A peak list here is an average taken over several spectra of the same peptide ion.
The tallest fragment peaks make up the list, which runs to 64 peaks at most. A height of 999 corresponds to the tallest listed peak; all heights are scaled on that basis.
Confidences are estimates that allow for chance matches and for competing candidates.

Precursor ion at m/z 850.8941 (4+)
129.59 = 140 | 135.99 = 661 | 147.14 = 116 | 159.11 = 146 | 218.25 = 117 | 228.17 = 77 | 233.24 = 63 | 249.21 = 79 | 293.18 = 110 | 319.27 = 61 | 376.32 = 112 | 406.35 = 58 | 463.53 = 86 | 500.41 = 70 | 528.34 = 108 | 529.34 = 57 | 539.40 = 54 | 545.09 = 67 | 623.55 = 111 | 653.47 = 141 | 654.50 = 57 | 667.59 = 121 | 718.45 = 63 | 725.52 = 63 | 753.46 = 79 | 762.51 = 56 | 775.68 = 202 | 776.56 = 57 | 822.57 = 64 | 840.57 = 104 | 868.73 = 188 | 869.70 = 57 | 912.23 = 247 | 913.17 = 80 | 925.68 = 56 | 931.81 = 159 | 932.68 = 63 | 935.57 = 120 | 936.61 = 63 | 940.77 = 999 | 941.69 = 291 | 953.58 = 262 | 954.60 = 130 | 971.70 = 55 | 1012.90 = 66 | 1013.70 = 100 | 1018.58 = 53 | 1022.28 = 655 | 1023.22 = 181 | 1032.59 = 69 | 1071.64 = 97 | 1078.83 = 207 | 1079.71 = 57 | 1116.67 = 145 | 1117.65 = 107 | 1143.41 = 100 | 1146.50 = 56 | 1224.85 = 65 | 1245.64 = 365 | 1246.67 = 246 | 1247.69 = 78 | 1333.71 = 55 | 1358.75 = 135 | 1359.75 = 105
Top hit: VQYHPQSLYELYGSWTDFDRFDNYGTAK 99%
Mods: none; Bonds covered: 20 of 27; Residues the ladder does not order: V1-Q2, Y3-H4, P5-Q6, T16-D17, F18-D19, R20-D22
Fragment annotation: 940.77 y16 2+ | 135.99 immonium Y | 1022.28 y17 2+ | 1245.64 b10 | 953.58 b8 | 912.23 y15 2+ | 1246.67 b10 13C | 1078.83 y18 2+ | 775.68 y13 2+ | 868.73 y14 2+ | 159.11 immonium W | 1116.67 b9 | 653.47 y6 | 1358.75 b11 | 954.60 b8 13C | 667.59 y11 2+ | 935.57 b8-H2O | 218.25 y2 | 147.14 y1 | 376.32 y4 | 623.55 b10 2+ | 528.34 b4 | 1117.65 b9 13C | 1359.75 b11 13C | 840.57 b7 | 1143.41 y19 2+ | 1071.64 y9 | 753.46 b6 | 228.17 b2 | 500.41 a4 | 1224.85 y20 2+ | 822.57 b7-H2O | 319.27 y3 | 654.50 y6 13C | 762.51 y19 3+ | 1333.71 y11 | 539.40 y5

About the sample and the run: Sample: Zea mays. Fragmentation was carried out by HCD. Expect fragment mass errors of up to 0.5 m/z.